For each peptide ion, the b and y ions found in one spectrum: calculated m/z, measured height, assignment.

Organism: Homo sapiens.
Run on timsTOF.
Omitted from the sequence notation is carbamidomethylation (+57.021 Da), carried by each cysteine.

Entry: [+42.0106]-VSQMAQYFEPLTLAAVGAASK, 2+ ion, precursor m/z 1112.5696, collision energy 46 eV
357.177 81 b3
376.219 23 y4
433.241 61 y5
488.217 39 b4
532.309 21 y6
559.254 68 b5
603.346 36 y7
674.383 29 y8
687.313 47 b6
787.467 57 y9
850.376 100 b7
888.515 33 y10
997.445 24 b8
1098.652 17 y12
1126.487 21 b9
1227.694 28 y13
1374.763 38 y14
1537.826 26 y15
1550.756 38 b13

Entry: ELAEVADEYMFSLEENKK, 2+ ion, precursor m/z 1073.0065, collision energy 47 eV
443.214 100 b4
518.293 52 y4
542.282 59 b5
613.319 32 b6
647.336 40 y5
760.420 44 y6
847.452 35 y7
857.389 42 b8
994.520 31 y8
1020.452 36 b9
1125.561 28 y9
1532.694 22 y12
1603.731 22 y13

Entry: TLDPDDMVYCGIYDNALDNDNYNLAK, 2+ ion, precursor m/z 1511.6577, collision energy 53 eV
445.277 43 y4
542.246 77 b5
608.340 76 y5
657.273 100 b6
722.383 30 y6
887.382 78 b8
1267.497 33 b11
1380.581 33 b12
1479.671 53 y13

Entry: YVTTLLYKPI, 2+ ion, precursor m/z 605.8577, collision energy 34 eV
229.155 52 y2
263.139 100 b2
357.250 48 y3
633.397 37 y5
948.576 39 y8